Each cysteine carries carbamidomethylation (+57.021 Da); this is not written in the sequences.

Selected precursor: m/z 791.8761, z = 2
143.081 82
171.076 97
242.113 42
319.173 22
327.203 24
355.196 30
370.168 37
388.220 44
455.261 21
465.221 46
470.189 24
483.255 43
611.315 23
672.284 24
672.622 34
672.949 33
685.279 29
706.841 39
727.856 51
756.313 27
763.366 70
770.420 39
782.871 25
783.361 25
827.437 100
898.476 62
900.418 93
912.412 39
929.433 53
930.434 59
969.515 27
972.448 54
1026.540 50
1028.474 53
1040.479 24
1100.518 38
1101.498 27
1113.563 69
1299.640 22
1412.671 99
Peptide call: GP(ox)P(ox)GESGAAGPSGPIGSR
Confidence: strong
Calculated mass: 1581.7383 Da
Bonds covered: 10 of 17
From protein: Collagen type I alpha 2 chain (Col1a2, A0ABK0LNC6)
Taxon: Rattus norvegicus
Observed mass: 1581.738 Da
Residues the ladder does not order: G4-E5, P11-I15, G16-R18
Interpreted peaks:
143.081 82 a2+
171.076 97 b2+
242.113 42 int. GPS
319.173 22 y3+
327.203 24 ?
355.196 30 int. SGPI
370.168 37 ?
388.220 44 ?
455.261 21 ?
465.221 46 ?
470.189 24 b5+
483.255 43 ?
611.315 23 ?
672.284 24 ?
672.622 34 ?
672.949 33 ?
685.279 29 b8+
706.841 39 y16++
727.856 51 ?
756.313 27 b9+
763.366 70 y17++
770.420 39 y8+
782.871 25 parent-H2O++
783.361 25 parent-NH3++
827.437 100 y9+
898.476 62 y10+
900.418 93 ?
912.412 39 ?
929.433 53 ?
930.434 59 ?
969.515 27 y11+
972.448 54 ?
1026.540 50 y12+
1028.474 53 ?
1040.479 24 ?
1100.518 38 ?
1101.498 27 ?
1113.563 69 y13+
1299.640 22 y15+
1412.671 99 y16+

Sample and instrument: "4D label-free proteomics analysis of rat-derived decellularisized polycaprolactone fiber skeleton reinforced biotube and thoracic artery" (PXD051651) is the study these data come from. Sample: Rattus norvegicus. Sample details: material: decellularized polycaprolactone fiber reinforced biotube. Digested with trypsin. Spectra were recorded on Orbitrap Fusion using HCD fragmentation.